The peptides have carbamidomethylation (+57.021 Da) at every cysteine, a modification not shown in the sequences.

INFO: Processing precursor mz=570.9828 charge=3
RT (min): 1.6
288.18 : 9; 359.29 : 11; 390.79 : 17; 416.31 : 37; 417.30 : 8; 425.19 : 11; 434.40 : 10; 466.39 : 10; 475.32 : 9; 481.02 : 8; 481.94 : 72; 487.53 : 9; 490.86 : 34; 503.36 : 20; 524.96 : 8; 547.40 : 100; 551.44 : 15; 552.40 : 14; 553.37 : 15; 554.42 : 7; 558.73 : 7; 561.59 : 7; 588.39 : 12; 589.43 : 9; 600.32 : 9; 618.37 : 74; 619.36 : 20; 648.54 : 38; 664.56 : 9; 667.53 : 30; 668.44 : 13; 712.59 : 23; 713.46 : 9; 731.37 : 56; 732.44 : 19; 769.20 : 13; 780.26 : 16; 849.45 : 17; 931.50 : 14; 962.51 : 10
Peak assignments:
y2+	288.18
y3+	359.29
y4+	416.31
y4+ 13C	417.30
b8++	434.40
y9++	466.39
b9-H2O++	481.94
b9++	490.86
y5+	503.36
b10++	547.40
y6-H2O+	600.32
y6+	618.37
y6+ 13C	619.36
b12++	648.54
b6+	667.53
b6+ 13C	668.44
b14++	712.59
y7+	731.37
y7+ 13C	732.44
b15++	769.20
b8-H2O+	849.45
y9+	931.50
First choice: (+26.02)-EAVNQVISLLDSGALR
Estimated confidence: very low, 35%
Could also be: other - medium, 65%
Observed mass: 1709.927 Da

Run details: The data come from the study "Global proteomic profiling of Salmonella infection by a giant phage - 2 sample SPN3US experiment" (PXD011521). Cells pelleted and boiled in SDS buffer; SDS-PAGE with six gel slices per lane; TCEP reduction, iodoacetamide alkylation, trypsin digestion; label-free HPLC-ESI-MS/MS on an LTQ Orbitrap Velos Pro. The digesting enzyme was trypsin. For these measurements the instrument was LTQ Orbitrap Velos. Fragment tolerance: 0.5 m/z.